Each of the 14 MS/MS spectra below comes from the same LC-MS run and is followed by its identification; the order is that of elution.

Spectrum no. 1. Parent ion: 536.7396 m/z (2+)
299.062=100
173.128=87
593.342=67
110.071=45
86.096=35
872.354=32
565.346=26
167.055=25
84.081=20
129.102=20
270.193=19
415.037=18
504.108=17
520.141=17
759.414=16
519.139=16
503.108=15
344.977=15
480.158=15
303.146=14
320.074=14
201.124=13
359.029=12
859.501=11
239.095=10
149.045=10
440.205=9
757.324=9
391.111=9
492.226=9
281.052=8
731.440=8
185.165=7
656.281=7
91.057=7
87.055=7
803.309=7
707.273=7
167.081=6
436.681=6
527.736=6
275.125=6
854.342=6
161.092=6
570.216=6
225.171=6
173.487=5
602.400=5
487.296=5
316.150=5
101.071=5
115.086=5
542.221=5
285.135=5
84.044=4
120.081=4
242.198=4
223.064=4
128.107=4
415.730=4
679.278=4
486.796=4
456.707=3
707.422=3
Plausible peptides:
#1 SLDTTDHHF 0.99
Assignments:
86.096	imm. L/I
110.071	imm. H
120.081	imm. F
173.128	a2+
201.124	b2+
285.135	y2-H2O+
303.146	y2+
316.150	b3+
436.681	y7++
440.205	y3+
527.736	precursor-H2O++
656.281	y5+
757.324	y6+
854.342	y7-H2O+
872.354	y7+

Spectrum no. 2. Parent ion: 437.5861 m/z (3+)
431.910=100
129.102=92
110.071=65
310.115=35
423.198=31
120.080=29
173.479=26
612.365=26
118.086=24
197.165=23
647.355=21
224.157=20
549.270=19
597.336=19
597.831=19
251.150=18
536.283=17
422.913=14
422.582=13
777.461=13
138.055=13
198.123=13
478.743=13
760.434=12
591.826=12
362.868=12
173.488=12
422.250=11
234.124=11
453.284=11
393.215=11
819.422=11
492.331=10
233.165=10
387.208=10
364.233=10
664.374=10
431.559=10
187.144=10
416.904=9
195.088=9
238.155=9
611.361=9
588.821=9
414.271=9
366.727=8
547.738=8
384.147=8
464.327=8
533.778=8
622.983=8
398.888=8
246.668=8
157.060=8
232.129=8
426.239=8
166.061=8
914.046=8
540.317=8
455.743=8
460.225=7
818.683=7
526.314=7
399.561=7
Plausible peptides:
#1 KLLHGDIKSSNV 0.99
Assignments:
110.071	imm. H
118.086	y1+
232.129	y2+
238.155	b4-NH3++
246.668	b4++
310.115	HGD internal
364.233	LLH internal
423.198	LHGD internal
431.910	precursor-NH3+++
453.284	b8++
478.743	y9++
492.331	b4+
540.317	b10++
588.821	b11-NH3++
591.826	y11++
597.336	b11++
647.355	b6-NH3+
664.374	b6+
760.434	b7-NH3+
777.461	b7+
819.422	y8+

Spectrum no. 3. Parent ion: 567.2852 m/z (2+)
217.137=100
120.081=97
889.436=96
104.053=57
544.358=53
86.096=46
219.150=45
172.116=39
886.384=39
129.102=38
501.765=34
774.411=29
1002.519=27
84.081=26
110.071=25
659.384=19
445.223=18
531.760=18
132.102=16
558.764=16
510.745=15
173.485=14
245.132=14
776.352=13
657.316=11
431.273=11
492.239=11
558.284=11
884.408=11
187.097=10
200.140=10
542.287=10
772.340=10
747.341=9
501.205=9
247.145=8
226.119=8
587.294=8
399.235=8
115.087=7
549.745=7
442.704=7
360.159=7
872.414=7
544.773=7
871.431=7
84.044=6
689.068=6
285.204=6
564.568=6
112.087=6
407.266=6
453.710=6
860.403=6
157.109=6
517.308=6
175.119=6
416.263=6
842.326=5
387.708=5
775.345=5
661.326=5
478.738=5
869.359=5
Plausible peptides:
#1 MLDDDKRQL 0.99
Assignments:
84.044	imm. Q-NH3
84.081	imm. K-NH3
86.096	imm. L/I
104.053	imm. M
112.087	imm. R-NH3
132.102	y1+
217.137	a2+
245.132	b2+
285.204	KR internal
360.159	b3+
387.708	y6++
399.235	y3-NH3+
416.263	y3+
445.223	y7++
501.765	y8++
544.358	y4+
558.284	precursor-H2O++
659.384	y5+
774.411	y6+
871.431	y7-H2O+
872.414	y7-NH3+
889.436	y7+
1002.519	y8+

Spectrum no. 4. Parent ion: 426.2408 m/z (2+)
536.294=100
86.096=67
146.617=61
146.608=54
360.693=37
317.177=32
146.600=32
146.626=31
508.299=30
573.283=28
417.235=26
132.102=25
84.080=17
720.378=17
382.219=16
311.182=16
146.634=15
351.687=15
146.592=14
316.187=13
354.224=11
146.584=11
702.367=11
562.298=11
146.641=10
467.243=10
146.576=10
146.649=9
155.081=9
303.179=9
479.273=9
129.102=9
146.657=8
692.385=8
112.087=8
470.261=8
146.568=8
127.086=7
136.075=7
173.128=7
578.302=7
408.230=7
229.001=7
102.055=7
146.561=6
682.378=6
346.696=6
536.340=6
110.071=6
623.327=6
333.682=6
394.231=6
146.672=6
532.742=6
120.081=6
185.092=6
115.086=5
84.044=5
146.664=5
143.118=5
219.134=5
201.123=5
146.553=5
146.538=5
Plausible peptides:
#1 GPRAPGPSL 0.99
Assignments:
86.096	imm. L/I
112.087	imm. R-NH3
127.086	a2+
132.102	y1+
155.081	b2+
185.092	PS internal
201.123	y2-H2O+
219.134	y2+
311.182	b3+
316.187	y3+
317.177	b7++
351.687	b8-H2O++
354.224	a4+
360.693	b8++
382.219	b4+
417.235	precursor-H2O++
470.261	y5+
479.273	b5+
508.299	a6+
536.294	b6+
692.385	a8+
702.367	b8-H2O+
720.378	b8+

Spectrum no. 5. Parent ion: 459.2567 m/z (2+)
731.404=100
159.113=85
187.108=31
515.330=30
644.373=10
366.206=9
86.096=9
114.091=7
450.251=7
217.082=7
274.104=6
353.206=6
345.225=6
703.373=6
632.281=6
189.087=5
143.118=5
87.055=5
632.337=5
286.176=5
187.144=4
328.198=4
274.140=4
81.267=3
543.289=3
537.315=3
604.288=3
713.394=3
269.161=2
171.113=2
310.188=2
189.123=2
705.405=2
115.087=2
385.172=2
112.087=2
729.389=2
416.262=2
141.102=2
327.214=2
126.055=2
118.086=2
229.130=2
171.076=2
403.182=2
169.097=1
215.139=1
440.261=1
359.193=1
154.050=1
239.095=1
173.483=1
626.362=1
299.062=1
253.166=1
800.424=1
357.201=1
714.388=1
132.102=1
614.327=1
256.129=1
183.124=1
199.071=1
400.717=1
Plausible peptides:
#1 SVSEGIRAV 0.99
Assignments:
86.096	imm. L/I
112.087	imm. R-NH3
118.086	y1+
159.113	a2+
169.097	b2-H2O+
171.113	y2-H2O+
187.108	b2+
189.087	SE-CO internal
189.123	y2+
199.071	SE-H2O internal
217.082	SE internal
256.129	b3-H2O+
274.104	SEG internal
274.140	b3+
327.214	y3-H2O+
328.198	y3-NH3+
345.225	y3+
357.201	y7-H2O++
366.206	y7++
385.172	b4-H2O+
400.717	b8++
403.182	b4+
450.251	precursor-H2O++
515.330	y5+
626.362	y6-H2O+
644.373	y6+
713.394	y7-H2O+
729.389	b7+
731.404	y7+
800.424	b8+

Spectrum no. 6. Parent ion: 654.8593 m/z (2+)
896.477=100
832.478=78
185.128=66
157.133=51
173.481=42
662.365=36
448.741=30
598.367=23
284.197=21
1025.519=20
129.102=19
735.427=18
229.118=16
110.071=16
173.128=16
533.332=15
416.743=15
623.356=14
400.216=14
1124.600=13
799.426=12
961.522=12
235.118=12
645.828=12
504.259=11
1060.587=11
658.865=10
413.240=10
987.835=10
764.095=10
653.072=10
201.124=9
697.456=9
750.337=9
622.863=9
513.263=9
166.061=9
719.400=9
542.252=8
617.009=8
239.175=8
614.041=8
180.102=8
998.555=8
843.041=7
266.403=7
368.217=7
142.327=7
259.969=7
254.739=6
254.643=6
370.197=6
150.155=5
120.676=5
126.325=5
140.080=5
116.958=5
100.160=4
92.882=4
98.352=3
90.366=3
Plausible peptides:
#1 ALVEPHGRIM[+15.9949]GL 0.90
Assignments:
110.071	imm. H
157.133	a2+
185.128	b2+
201.124	VE-CO internal
229.118	VE internal
235.118	PH internal
284.197	b3+
368.217	y7-CH4SO++
400.216	y7++
413.240	b4+
416.743	y8-CH4SO++
448.741	y8++
504.259	y9-H2O++
513.263	y9++
598.367	y6-CH4SO+
622.863	precursor-CH4SO++
662.365	y6+
735.427	y7-CH4SO+
799.426	y7+
832.478	y8-CH4SO+
896.477	y8+
961.522	y9-CH4SO+
1025.519	y9+
1060.587	y10-CH4SO+

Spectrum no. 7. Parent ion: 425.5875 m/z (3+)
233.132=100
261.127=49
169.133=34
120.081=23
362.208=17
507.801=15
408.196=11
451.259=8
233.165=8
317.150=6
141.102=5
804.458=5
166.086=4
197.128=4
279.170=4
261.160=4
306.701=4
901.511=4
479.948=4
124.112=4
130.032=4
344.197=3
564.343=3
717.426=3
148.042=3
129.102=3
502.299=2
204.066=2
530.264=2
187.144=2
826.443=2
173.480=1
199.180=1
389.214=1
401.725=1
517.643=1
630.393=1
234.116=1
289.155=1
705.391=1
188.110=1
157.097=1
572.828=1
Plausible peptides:
#1 FLLPSSKIRDV 0.99
Assignments:
120.081	imm. F
233.165	a2+
261.160	b2+
389.214	y3+
451.259	y8++
502.299	y4+
507.801	y9++
564.343	y10++
630.393	y5+
717.426	y6+
804.458	y7+
901.511	y8+

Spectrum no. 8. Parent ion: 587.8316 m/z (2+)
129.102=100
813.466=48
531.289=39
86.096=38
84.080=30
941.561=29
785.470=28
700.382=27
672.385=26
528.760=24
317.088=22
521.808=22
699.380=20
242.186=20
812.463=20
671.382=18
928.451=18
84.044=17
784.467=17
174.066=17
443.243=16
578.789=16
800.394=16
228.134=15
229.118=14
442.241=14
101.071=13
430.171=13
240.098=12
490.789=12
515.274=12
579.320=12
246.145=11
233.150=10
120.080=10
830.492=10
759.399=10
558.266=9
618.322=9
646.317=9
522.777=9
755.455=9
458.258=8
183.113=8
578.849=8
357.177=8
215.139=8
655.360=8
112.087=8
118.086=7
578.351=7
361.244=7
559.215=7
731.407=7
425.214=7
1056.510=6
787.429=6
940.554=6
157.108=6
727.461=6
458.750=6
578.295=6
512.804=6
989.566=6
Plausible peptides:
#1 RMLNMIRQI 0.90
Assignments:
84.044	imm. Q-NH3
86.096	imm. L/I
101.071	imm. Q
112.087	imm. R-NH3
458.258	b7++
515.274	b4+
579.320	precursor-NH3++
618.322	a5+
646.317	b5+
731.407	a6+
759.399	b6+

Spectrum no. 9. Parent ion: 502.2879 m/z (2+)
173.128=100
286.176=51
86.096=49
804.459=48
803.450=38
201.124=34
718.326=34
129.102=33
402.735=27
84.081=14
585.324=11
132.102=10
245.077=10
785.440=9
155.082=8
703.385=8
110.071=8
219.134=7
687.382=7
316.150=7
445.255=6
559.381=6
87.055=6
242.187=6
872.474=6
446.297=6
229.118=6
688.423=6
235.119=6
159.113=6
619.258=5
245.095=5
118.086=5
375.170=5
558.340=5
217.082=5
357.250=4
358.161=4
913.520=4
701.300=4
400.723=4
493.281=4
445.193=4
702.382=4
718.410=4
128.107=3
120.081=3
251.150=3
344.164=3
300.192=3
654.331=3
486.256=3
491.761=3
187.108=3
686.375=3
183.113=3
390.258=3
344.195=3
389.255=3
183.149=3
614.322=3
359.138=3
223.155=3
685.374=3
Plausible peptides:
#1 SLDELKVSI 0.99
Assignments:
84.081	imm. K-NH3
86.096	imm. L/I
132.102	y1+
159.113	VS-CO internal
173.128	a2+
183.113	b2-H2O+
187.108	VS internal
201.124	b2+
217.082	DE-CO internal
219.134	y2+
229.118	LD internal
242.187	LK internal
245.077	DE internal
300.192	y3-H2O+
316.150	b3+
358.161	LDE internal
445.193	b4+
446.297	y4+
486.256	DELK internal
493.281	precursor-H2O++
559.381	y5+
686.375	b6+
688.423	y6+
785.440	b7+
803.450	y7+
872.474	b8+

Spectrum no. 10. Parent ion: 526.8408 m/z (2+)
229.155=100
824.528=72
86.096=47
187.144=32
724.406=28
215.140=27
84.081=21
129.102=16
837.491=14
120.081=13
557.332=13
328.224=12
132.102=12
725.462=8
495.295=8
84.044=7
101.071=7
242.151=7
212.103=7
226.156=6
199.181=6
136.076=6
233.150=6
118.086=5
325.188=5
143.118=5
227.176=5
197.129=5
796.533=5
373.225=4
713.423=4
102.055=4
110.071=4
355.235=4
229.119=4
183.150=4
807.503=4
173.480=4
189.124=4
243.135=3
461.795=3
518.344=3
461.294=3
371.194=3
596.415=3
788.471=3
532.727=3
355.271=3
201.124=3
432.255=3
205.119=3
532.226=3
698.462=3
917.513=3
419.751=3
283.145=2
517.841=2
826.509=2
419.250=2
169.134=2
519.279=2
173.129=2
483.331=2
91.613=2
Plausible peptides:
#1 LLQKIEVPL 0.99
Assignments:
84.044	imm. E-H2O
84.081	imm. K-NH3
86.096	imm. L/I
101.071	imm. Q
102.055	imm. E
132.102	y1+
169.134	VP-CO internal
197.129	VP internal
199.181	a2+
201.124	EV-CO internal
215.140	IE-CO internal
227.176	b2+
229.119	EV internal
229.155	y2+
242.151	LQ internal
243.135	IE internal
328.224	y3+
355.235	b3+
461.294	b8++
461.795	b8++ iso1
483.331	b4+
517.841	precursor-H2O++
518.344	precursor-H2O++ iso1
596.415	b5+
725.462	b6+
796.533	a7+
807.503	b7-NH3+
824.528	b7+
826.509	y7+

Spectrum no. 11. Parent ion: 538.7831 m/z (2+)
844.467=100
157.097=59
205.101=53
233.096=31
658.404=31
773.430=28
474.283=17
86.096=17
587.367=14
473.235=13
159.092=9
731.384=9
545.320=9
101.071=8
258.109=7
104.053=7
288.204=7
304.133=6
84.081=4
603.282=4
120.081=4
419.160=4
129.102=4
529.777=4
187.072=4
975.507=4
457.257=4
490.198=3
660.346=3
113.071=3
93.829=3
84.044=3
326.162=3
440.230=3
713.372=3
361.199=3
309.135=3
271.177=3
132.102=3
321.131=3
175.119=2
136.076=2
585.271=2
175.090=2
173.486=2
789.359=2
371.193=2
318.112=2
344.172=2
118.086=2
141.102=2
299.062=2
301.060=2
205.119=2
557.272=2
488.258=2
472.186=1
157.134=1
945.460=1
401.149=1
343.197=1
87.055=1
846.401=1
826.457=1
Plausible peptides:
#1 TMADALWRL 0.99
Assignments:
86.096	imm. L/I
104.053	imm. M
132.102	y1+
159.092	imm. W
187.072	AD internal
205.101	a2+
233.096	b2+
258.109	ADA internal
271.177	y2-NH3+
288.204	y2+
304.133	b3+
318.112	MAD internal
371.193	ADAL internal
401.149	b4-H2O+
419.160	b4+
457.257	y3-NH3+
472.186	b5-H2O+
473.235	b8++
474.283	y3+
488.258	y8++
490.198	b5+
529.777	precursor-H2O++
585.271	b6-H2O+
587.367	y4+
603.282	b6+
658.404	y5+
773.430	y6+
789.359	b7+
826.457	y7-H2O+
844.467	y7+
945.460	b8+
975.507	y8+

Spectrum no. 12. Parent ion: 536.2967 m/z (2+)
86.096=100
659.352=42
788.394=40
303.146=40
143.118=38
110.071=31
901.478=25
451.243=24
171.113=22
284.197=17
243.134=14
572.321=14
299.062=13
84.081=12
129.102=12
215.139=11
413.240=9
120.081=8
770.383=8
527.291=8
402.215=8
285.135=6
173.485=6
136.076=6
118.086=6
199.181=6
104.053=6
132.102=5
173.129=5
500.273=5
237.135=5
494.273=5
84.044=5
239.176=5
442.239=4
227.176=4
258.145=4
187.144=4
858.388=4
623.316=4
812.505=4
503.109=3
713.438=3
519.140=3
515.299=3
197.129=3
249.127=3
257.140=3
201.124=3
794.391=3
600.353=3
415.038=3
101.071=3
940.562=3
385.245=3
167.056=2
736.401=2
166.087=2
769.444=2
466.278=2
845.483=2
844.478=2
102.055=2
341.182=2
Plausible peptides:
#1 GLLESGLVHF 0.99
Assignments:
84.044	imm. E-H2O
86.096	imm. L/I
102.055	imm. E
110.071	imm. H
120.081	imm. F
143.118	a2+
166.087	y1+
171.113	b2+
199.181	LL-CO internal
215.139	LE-CO internal
227.176	LL internal
237.135	VH internal
243.134	LE internal
258.145	SGL internal
284.197	b3+
285.135	y2-H2O+
303.146	y2+
385.245	a4+
402.215	y3+
413.240	b4+
442.239	y8-H2O++
451.243	y8++
500.273	b5+
515.299	y4+
527.291	precursor-H2O++
572.321	y5+
659.352	y6+
769.444	b8+
770.383	y7-H2O+
788.394	y7+
901.478	y8+

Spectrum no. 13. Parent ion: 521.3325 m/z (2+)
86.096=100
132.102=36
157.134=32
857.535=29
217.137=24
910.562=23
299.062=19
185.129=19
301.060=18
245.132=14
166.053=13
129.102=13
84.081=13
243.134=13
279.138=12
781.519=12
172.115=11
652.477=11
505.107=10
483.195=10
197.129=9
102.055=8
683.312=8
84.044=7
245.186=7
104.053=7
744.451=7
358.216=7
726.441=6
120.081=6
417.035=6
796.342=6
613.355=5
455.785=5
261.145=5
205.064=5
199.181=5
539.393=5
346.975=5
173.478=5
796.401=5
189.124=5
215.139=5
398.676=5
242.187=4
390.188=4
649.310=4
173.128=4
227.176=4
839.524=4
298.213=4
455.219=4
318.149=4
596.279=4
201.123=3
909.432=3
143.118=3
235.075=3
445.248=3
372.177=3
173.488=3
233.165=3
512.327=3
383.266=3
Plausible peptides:
#1 AIIKLLEEI 0.99
Assignments:
84.044	imm. E-H2O
84.081	imm. K-NH3
86.096	imm. L/I
102.055	imm. E
132.102	y1+
157.134	a2+
185.129	b2+
199.181	II-CO internal
227.176	II internal
242.187	IK internal
243.134	y2-H2O+
261.145	y2+
298.213	b3+
372.177	y3-H2O+
390.188	y3+
455.785	b8++
512.327	precursor-H2O++
539.393	b5+
652.477	b6+
726.441	y6-H2O+
744.451	y6+
781.519	b7+
839.524	y7-H2O+
857.535	y7+
910.562	b8+

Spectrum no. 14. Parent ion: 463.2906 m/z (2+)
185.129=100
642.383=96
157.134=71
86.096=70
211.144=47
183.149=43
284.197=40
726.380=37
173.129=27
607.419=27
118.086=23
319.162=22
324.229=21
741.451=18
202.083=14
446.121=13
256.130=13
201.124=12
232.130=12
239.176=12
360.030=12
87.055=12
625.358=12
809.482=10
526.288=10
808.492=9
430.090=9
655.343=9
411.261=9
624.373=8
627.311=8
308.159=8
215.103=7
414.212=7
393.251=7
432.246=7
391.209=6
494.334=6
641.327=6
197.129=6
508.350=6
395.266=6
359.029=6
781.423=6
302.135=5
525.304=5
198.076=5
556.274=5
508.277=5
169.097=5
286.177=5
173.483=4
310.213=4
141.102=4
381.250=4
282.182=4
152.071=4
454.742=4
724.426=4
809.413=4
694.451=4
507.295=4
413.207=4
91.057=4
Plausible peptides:
#1 ALVPLLSNV 0.99
Assignments:
86.096	imm. L/I
87.055	imm. N
118.086	y1+
157.134	a2+
173.129	LS-CO internal
183.149	PL-CO internal
185.129	b2+
197.129	VP internal
201.124	LS internal
202.083	SN internal
211.144	PL internal
215.103	y2-NH3+
232.130	y2+
284.197	b3+
302.135	y3-NH3+
310.213	LVP internal
319.162	y3+
324.229	PLL internal
381.250	b4+
411.261	PLLS internal
432.246	y4+
494.334	b5+
525.304	PLLSN internal
607.419	b6+
624.373	y6-H2O+
625.358	y6-NH3+
642.383	y6+
694.451	b7+
724.426	y7-NH3+
741.451	y7+
808.492	b8+

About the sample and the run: Species sampled: Homo sapiens. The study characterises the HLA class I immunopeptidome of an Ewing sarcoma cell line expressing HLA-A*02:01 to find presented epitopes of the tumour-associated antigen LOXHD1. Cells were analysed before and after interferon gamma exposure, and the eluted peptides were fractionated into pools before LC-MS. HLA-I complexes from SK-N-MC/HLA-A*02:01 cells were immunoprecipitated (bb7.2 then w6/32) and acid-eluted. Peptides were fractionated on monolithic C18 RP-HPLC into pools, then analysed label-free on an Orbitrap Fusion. Recorded for this sample: run type: fraction series; strain: SK-N-MC expressing HLA-A*02:01; material: cells; health: Ewing sarcoma; treatment: interferon gamma; dose: 100 IU/mL; time: 24 h; extract: HLA class I peptides (bb7.2 immunoprecipitation); fraction: 3. Protease digestion: not performed. How were the spectra acquired? On Orbitrap Fusion, using HCD.